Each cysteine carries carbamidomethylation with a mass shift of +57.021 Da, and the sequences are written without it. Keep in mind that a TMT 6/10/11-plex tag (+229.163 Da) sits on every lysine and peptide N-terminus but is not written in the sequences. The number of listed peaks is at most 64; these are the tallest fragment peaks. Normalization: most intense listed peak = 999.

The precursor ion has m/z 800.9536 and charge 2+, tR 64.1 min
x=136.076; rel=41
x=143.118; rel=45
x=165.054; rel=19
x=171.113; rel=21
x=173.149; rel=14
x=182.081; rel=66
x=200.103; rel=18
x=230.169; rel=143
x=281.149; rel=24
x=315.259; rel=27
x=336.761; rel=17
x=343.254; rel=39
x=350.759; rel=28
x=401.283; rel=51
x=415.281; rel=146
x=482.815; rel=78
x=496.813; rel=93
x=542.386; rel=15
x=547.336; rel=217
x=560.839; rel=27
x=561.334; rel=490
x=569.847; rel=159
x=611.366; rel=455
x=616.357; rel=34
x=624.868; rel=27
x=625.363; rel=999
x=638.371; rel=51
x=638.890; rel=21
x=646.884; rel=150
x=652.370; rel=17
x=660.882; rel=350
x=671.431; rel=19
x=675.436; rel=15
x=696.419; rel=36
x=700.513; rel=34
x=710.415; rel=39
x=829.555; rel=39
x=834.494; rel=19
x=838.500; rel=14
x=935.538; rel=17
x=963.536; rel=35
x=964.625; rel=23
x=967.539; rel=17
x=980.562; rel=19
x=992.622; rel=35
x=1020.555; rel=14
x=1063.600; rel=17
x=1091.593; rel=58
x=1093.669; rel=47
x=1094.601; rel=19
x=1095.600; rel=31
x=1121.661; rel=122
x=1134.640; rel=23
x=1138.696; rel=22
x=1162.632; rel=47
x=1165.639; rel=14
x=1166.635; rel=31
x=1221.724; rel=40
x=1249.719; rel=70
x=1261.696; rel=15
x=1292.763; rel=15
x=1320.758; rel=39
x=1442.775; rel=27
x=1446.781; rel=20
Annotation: 182.081 (y1), 281.149 (y2), 343.254 (b1), 700.513 (b2), 829.555 (b3), 992.622 (b4), 496.813 (b4 2+), 1121.661 (b5), 561.334 (b5 2+), 1249.719 (b6), 625.363 (b6 2+), 1320.758 (b7), 660.882 (b7 2+), 710.415 (b8 2+), 616.357 (b6-H2O 2+), 652.370 (b7-NH3 2+), 315.259 (a1), 964.625 (a4), 1093.669 (a5), 1221.724 (a6), 1292.763 (a7), 143.118 (AV-CO internal), 171.113 (AV internal), 200.103 (QA internal), 136.076 (immonium Y), 230.169 (cleaved tag)
Likeliest peptide: LKEYEQAVY, probability 99%
Elemental formula: C69[13C]8H119N13[15N]2O21
Calculated mass: 1599.8914 Da
Mass error: +0.8 ppm
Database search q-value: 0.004
Organism: Drosophila melanogaster
Precursor neutral mass: 1599.893 Da
Cleavage: one end was not made by the enzyme
Residues the ladder does not order: none

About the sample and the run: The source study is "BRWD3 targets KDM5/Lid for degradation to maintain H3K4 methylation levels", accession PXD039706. The sample originates from Drosophila melanogaster. Sample details: material: embryos; time: 18-24 h after egg laying; extract: anti-HA immunoprecipitation; mixed conditions: BRWD3-HA IP and Oregon-R control IP, 3 replicates each. Cleaved with trypsin. Recorded with HCD fragmentation (instrument: Orbitrap Fusion).